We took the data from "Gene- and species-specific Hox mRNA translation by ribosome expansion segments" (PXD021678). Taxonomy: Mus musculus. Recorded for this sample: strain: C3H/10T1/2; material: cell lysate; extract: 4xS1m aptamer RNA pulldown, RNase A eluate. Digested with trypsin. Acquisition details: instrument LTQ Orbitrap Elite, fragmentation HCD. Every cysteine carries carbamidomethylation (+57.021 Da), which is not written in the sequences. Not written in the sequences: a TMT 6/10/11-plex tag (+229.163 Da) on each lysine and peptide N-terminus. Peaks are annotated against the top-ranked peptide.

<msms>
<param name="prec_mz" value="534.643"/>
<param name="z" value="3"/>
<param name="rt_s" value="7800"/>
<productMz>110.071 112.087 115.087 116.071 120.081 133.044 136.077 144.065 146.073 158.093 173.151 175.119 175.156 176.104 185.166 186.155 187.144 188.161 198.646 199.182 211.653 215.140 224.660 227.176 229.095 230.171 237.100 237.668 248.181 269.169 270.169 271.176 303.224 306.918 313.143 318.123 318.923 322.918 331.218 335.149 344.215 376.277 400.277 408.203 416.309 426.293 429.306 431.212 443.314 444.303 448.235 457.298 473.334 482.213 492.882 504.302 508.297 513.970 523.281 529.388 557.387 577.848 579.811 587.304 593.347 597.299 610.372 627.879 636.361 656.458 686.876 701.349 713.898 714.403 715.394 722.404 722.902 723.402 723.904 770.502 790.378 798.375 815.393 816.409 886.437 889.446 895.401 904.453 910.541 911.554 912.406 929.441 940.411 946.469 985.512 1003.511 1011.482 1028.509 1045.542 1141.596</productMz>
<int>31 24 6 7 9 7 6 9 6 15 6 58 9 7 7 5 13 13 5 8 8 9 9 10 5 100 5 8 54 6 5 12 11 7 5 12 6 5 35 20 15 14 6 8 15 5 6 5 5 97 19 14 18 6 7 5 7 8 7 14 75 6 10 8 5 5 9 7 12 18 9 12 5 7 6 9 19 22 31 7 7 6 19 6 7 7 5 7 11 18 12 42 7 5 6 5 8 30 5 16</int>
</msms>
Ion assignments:
ion	m/z
y1+	175.12
y2+	335.15
y3+	448.24
y7+	946.47
y8+	1045.54
y9++	579.81
y10++	636.36
b1+	331.22
b2+	444.30
b3+	557.39
b4+	656.46
b5+	770.50
b8++	577.85
b10++	714.40
y1-NH3+	158.09
y2-NH3+	318.12
y3-NH3+	431.21
y4-NH3+	587.30
y5-NH3+	701.35
y6-NH3+	815.39
y6-NH3++	408.20
y7-NH3+	929.44
y8-NH3+	1028.51
y9-NH3+	1141.60
b2-H2O+	426.29
a1+	303.22
a2+	416.31
a3+	529.39
int. LL-CO	199.18
int. LL	227.18
int. NN	229.10
imm R-NH3	112.09
imm C(cam)	133.04
tag ion	230.17
Sequences that fit:
#1 TLLVNNNRICR (0.99)
Formula: C64[13C]4H121N22[15N]O19S
Calculated mass: 1600.9034 Da
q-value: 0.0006